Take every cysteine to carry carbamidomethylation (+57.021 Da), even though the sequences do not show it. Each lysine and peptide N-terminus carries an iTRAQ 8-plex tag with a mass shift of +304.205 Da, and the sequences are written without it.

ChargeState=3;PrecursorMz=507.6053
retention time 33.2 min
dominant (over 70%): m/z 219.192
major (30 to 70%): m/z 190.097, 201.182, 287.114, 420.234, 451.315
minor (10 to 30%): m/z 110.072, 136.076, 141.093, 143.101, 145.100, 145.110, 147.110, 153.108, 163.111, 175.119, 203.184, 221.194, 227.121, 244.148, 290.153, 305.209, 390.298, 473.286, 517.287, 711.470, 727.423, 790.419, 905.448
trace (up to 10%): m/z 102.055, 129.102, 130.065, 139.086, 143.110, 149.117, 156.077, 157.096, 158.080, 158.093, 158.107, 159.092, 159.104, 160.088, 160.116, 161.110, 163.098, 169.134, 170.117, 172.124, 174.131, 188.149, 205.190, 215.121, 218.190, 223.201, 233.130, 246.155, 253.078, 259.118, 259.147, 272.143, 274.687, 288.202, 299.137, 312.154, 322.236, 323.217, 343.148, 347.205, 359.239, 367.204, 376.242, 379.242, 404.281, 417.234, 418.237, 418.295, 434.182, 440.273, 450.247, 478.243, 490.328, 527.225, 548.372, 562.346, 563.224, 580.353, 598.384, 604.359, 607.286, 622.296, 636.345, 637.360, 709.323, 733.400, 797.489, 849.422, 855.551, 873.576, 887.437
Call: DPVDGPYNIAR (confidence 99%)
Mods: only the fixed ones
Intensity explained: 18%
Measured neutral mass: 1519.794 Da
Peak labels:
mz,ion
175.12,y(1)
246.16,y(2)
359.24,y(3)
473.29,y(4)
636.35,y(5)
733.40,y(6)
367.20,y(6)(2+)
790.42,y(7)
905.45,y(8)
420.23,b(1)
517.29,b(2)
158.09,y(1)-NH3
887.44,y(8)-H2O
136.08,Imm-Y

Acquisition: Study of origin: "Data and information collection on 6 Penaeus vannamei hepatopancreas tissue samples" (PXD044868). Sampled organism(s): Penaeus vannamei. The sample: material: hepatopancreas; treatment: white spot syndrome virus infection; time: 12 h post infection. Peptides were generated by digestion with trypsin. Spectrometer: Q Exactive HF.